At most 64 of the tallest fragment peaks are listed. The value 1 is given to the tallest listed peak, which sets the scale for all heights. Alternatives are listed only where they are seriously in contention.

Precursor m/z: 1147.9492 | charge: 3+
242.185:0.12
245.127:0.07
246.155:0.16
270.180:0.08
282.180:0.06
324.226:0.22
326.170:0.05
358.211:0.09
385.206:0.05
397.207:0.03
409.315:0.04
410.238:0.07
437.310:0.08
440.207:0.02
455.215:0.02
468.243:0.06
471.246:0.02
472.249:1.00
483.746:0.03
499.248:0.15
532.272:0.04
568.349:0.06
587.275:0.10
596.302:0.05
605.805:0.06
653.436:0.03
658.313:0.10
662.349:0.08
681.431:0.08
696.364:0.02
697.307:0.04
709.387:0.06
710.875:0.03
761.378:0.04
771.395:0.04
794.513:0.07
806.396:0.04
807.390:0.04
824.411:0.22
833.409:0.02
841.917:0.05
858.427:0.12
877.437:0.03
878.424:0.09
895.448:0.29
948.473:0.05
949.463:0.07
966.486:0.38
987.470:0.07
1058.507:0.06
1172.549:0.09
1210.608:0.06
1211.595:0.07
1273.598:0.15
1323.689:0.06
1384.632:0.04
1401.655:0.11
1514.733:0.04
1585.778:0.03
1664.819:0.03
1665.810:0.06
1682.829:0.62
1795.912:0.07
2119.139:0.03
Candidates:
- (+57.02)-LVDNPLDAAPFLPLLLPALQTNAESIADPEAR, probability 65%
Labelled peaks:
242.185:0.12 = a2
245.127:0.07 = internal PF
246.155:0.16 = y2
270.180:0.08 = b2
282.180:0.06 = internal LPA
324.226:0.22 = internal LPL
326.170:0.05 = internal PLD
358.211:0.09 = internal PFL
385.206:0.05 = b3
397.207:0.03 = internal PLDA
409.315:0.04 = unassigned
410.238:0.07 = internal PALQ
437.310:0.08 = internal LPLL
440.207:0.02 = unassigned
455.215:0.02 = unassigned
468.243:0.06 = internal PLDAA
471.246:0.02 = unassigned
472.249:1.00 = y4
483.746:0.03 = unassigned
499.248:0.15 = b4
532.272:0.04 = unassigned
568.349:0.06 = internal PFLPL
587.275:0.10 = y5
596.302:0.05 = b5
605.805:0.06 = unassigned
653.436:0.03 = unassigned
658.313:0.10 = y6
662.349:0.08 = unassigned
681.431:0.08 = internal PFLPLL
696.364:0.02 = unassigned
697.307:0.04 = unassigned
709.387:0.06 = b6
710.875:0.03 = unassigned
761.378:0.04 = unassigned
771.395:0.04 = y7
794.513:0.07 = unassigned
806.396:0.04 = b7-H2O
807.390:0.04 = b7-NH3
824.411:0.22 = b7
833.409:0.02 = y16-NH3++
841.917:0.05 = y16++
858.427:0.12 = y8
877.437:0.03 = b8-H2O
878.424:0.09 = b8-NH3
895.448:0.29 = b8
948.473:0.05 = b9-H2O
949.463:0.07 = b9-NH3
966.486:0.38 = b9
987.470:0.07 = y9
1058.507:0.06 = y10
1172.549:0.09 = y11
1210.608:0.06 = b11
1211.595:0.07 = unassigned
1273.598:0.15 = y12
1323.689:0.06 = b12
1384.632:0.04 = y13-NH3
1401.655:0.11 = y13
1514.733:0.04 = y14
1585.778:0.03 = y15
1664.819:0.03 = y16-H2O
1665.810:0.06 = y16-NH3
1682.829:0.62 = y16
1795.912:0.07 = y17
2119.139:0.03 = y20

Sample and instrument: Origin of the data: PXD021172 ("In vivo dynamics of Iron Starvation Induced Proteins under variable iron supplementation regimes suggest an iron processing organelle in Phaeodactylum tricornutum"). The biological source of the sample is Phaeodactylum tricornutum. Experimental condition: material: cells. Protein cleavage by trypsin. Mass spectrometer: Q Exactive Plus.